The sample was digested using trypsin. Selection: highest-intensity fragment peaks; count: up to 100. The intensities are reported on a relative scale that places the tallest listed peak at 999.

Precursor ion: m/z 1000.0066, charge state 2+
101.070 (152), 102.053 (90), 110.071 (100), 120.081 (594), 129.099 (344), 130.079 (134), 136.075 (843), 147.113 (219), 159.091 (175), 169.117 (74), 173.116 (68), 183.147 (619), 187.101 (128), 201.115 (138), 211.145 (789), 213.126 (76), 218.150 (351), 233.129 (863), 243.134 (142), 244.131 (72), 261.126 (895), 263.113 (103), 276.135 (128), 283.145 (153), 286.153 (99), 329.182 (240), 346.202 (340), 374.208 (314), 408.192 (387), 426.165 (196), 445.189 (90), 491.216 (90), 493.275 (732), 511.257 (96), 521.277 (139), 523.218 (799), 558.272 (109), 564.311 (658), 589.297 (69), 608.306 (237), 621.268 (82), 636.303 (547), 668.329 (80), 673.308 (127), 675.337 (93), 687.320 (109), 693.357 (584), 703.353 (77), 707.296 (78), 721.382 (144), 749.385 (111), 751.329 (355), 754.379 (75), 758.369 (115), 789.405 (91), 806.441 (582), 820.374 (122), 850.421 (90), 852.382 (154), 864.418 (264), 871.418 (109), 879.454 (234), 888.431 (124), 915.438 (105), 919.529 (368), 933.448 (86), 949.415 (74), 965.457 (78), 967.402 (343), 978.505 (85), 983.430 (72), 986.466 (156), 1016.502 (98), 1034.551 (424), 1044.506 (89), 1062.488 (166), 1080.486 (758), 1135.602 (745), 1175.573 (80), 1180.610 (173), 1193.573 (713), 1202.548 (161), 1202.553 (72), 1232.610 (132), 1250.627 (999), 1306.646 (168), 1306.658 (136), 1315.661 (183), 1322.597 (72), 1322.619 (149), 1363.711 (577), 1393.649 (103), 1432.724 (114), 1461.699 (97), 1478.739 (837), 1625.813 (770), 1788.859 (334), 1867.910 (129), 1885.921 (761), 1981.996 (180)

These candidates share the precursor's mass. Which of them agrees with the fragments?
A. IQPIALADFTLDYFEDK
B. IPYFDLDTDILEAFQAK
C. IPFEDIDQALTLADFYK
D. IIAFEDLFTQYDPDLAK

IPYFDLDTDILEAFQAK, choice B. Count the b and y ions that match: 2 for A, 25 for B, 5 for C and 3 for D.

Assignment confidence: high, 99%
Fragment ions: 147.113 [y1]; 218.150 [y2]; 493.275 [y4]; 564.311 [y5]; 693.357 [y6]; 806.441 [y7]; 919.529 [y8]; 1034.551 [y9]; 1135.602 [y10]; 1250.627 [y11]; 1363.711 [y12]; 1478.739 [y13]; 1625.813 [y14]; 1788.859 [y15]; 1885.921 [y16]; 211.145 [b2]; 374.208 [b3]; 521.277 [b4]; 636.303 [b5]; 749.385 [b6]; 864.418 [b7]; 965.457 [b8]; 1080.486 [b9]; 1193.573 [b10]; 1306.658 [b11]; 329.182 [y3-17]; 1232.610 [y11-18]; 1461.699 [y13-17]; 1867.910 [y16-18]; 1062.488 [b9-18]; 1175.573 [b10-18]; 183.147 [a2]; 608.306 [a5]; 233.129 [int(PY-28)]; 243.134 [int(LE)]; 261.126 [int(PY)]; 276.135 [int(FQ)]; 408.192 [int(PYF)]; 426.165 [int(YFD)]; 491.216 [int(FDLD)]; 523.218 [int(PYFD)]; 751.329 [int(PYFDLD)]; 101.070 [Imm-Q]; 120.081 [Imm-F]; 136.075 [Imm-Y]